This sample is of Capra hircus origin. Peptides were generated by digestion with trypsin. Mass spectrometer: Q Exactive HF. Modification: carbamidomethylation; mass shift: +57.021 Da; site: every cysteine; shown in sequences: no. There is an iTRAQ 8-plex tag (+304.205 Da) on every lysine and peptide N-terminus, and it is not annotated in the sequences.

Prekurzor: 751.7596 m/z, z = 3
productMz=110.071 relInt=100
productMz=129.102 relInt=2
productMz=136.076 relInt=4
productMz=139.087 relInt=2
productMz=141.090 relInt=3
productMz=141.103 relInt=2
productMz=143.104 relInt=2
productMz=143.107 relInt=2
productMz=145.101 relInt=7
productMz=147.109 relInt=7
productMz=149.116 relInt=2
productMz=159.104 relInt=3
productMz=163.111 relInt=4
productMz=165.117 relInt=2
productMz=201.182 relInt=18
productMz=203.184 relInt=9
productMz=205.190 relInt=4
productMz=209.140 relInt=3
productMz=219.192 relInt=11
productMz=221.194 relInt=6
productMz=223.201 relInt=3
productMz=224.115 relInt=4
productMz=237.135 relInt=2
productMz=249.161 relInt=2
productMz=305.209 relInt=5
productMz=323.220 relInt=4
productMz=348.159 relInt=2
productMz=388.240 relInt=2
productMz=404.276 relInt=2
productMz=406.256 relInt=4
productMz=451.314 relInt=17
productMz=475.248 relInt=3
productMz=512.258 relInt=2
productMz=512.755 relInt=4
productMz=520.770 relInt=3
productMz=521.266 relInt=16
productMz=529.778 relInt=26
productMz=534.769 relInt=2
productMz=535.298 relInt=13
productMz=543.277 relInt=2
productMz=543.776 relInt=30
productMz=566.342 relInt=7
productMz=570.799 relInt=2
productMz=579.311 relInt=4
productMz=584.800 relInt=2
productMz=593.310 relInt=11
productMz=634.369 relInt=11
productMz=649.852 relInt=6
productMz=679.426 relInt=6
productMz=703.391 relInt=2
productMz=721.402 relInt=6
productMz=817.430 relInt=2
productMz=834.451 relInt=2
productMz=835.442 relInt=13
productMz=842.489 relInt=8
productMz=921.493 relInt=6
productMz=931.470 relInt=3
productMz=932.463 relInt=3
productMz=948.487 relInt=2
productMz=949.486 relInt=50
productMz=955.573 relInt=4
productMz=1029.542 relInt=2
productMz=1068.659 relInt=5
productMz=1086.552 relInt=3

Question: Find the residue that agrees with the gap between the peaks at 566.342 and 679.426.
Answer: Spacing 113.084 -> leucine or isoleucine (L/I), residue mass 113.084.

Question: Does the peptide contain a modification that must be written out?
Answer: None.

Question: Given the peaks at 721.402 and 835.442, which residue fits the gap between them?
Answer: The two peaks differ by 114.040; this matches asparagine (N), residue mass 114.043.

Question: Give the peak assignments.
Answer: 451.314 y1, 566.342 y2, 679.426 y3, 842.489 y4, 955.573 y5, 1068.659 y6, 406.256 b1, 535.298 b2, 634.369 b3, 721.402 b4, 835.442 b5, 949.486 b6, 1086.552 b7, 543.776 b7^2+, 593.310 b8^2+, 649.852 b9^2+, 703.391 b4-18, 817.430 b5-18, 931.470 b6-18, 932.463 b6-17, 534.769 b7-18^2+, 584.800 b8-17^2+, 921.493 a6, 209.140 int(HV-28), 237.135 int(HV), 110.071 H immonium, 136.076 Y immonium, 305.209 tag ion

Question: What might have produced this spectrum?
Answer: TEVSNNHVLIYLDK (confidence 99%)

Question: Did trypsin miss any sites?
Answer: No missed cleavages.